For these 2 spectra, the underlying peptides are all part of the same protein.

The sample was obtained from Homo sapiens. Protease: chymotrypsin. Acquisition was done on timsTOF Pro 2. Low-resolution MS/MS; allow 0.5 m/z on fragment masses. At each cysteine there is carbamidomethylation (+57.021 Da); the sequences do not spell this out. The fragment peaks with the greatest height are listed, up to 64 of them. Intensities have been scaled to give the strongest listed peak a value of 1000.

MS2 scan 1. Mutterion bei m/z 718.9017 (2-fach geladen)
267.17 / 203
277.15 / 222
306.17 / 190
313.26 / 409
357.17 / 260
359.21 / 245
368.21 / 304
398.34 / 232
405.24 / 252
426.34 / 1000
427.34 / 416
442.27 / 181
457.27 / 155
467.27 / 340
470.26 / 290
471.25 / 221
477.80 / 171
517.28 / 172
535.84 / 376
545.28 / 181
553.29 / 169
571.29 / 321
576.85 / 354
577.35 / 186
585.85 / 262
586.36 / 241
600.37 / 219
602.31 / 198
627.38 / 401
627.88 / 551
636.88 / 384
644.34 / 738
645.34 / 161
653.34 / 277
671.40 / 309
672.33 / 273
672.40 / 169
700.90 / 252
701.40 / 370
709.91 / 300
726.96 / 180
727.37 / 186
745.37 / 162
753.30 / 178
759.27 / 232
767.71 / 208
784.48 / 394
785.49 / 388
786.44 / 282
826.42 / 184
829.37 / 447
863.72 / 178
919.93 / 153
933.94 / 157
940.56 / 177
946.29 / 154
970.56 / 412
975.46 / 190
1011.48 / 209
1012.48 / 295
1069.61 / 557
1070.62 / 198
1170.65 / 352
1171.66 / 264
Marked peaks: 426.34 b4; 1069.61 b9; 970.56 b8; 313.26 b3; 784.48 b7; 1170.65 b10; 467.27 y4; 368.21 y3; 709.91 prec-H2O^2; 653.34 y5; 1171.66 b10 13C; 398.34 a4; 1011.48 y8; 267.17 y2; 1070.62 b9 13C
Likeliest peptide: IAKIPNFWVTTF (confidence 99%)

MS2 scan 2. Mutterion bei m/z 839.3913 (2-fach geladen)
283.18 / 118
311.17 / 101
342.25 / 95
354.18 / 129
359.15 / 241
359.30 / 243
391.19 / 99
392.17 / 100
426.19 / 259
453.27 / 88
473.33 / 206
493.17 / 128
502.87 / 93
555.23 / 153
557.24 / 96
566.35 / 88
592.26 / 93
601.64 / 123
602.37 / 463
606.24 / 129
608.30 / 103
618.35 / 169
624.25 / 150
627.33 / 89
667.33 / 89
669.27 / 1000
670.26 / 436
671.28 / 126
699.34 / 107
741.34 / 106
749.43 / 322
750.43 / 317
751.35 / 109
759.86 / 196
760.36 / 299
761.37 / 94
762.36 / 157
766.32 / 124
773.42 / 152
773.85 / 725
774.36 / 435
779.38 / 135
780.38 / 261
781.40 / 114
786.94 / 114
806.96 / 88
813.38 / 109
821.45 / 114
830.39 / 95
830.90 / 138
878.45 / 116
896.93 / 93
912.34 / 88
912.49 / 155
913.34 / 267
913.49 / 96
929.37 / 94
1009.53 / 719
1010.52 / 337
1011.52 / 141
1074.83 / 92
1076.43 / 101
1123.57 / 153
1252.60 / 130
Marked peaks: 669.27 b5; 773.85 b12^2; 1009.53 y8; 602.37 y5; 670.26 b5 13C; 1010.52 y8 13C; 749.43 y6; 426.19 b3; 359.30 y3; 473.33 y4; 912.49 y7; 555.23 b4; 1123.57 y9; 1252.60 y10; 766.32 b6; 283.18 a2; 311.17 b2; 1076.43 b8; 342.25 y3-NH3; 830.39 prec-H2O^2; 929.37 b7; 912.34 b7-NH3
Likeliest peptide: YFDENPYFENKVL (confidence 99%)

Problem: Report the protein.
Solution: Protein SET (SET, Q01105).

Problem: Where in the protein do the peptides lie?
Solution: IAKIPNFWVTTF (88-99), YFDENPYFENKVL (140-152).

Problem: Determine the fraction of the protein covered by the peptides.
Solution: 25 of 290 residues covered (9%).